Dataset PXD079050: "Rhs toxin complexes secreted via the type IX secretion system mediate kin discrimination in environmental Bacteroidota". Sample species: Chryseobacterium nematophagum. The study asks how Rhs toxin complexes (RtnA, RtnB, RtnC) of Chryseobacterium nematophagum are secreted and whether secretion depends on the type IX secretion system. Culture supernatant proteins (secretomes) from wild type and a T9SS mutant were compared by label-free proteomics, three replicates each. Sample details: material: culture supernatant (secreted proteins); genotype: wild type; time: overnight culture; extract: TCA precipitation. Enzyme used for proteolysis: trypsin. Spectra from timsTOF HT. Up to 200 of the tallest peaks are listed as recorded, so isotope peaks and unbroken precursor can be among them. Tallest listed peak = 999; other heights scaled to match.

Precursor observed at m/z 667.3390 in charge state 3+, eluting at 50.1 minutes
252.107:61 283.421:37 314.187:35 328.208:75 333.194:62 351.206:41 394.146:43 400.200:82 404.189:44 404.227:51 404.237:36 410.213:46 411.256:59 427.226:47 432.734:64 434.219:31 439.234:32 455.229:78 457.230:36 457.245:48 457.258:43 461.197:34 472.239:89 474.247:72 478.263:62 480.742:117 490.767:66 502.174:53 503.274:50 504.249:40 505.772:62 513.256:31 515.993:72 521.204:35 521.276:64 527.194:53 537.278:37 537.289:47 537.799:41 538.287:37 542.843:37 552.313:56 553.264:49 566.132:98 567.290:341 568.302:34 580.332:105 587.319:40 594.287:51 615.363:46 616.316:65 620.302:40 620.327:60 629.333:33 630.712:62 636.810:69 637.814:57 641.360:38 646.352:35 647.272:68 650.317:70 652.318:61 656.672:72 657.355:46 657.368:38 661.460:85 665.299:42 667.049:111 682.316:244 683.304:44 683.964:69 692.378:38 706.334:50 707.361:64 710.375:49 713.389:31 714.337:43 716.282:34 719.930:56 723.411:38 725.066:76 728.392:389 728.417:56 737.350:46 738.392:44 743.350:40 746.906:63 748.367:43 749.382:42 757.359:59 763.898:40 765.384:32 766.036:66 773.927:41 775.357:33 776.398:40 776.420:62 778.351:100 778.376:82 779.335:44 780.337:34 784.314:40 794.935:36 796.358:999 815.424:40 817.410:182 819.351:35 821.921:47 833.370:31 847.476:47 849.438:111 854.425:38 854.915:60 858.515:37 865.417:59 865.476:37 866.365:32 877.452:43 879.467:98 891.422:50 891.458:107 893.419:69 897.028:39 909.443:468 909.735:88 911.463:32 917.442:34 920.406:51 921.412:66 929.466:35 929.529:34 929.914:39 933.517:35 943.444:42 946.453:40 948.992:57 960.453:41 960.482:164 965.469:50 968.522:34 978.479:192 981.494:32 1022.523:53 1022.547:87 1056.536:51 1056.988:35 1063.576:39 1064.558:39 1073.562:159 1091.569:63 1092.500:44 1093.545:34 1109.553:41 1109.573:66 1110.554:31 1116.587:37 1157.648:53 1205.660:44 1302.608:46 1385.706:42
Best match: DKNVGTLYSIINDYAGTR, 99%
Calculated mass: 1999.0011 Da
Precursor mass error: -2.9 ppm
Backbone bonds with an ion: 12 of 17
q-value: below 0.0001
Protein: T9SS C-terminal target domain-containing protein (D1632_00665, A0A3M7LE75)
Precursor neutral mass: 1998.995 Da
Assigned peaks: y7 = 796.358, y8 = 909.443, b7 = 728.392, y5 = 567.290, y6 = 682.316, b9 = 978.479, b9-H2O = 960.482, b10-H2O = 1073.562, b9-H2O++ = 480.742, b8 = 891.458, y7-H2O = 778.351, y8++ = 455.229, y11++ = 636.810, y10 = 1109.573, b10 = 1091.569, y3 = 333.194, y9 = 1022.523, y4 = 404.227, y8-H2O = 891.422, b7-H2O = 710.375, b4 = 457.245, b10-H2O++ = 537.289, y15++ = 821.921, y7-NH3 = 779.335, y6-NH3 = 665.299, y12 = 1385.706, a10 = 1063.576, b16-NH3++ = 854.425, y7-NH3 iso1 = 780.337, b4-H2O = 439.234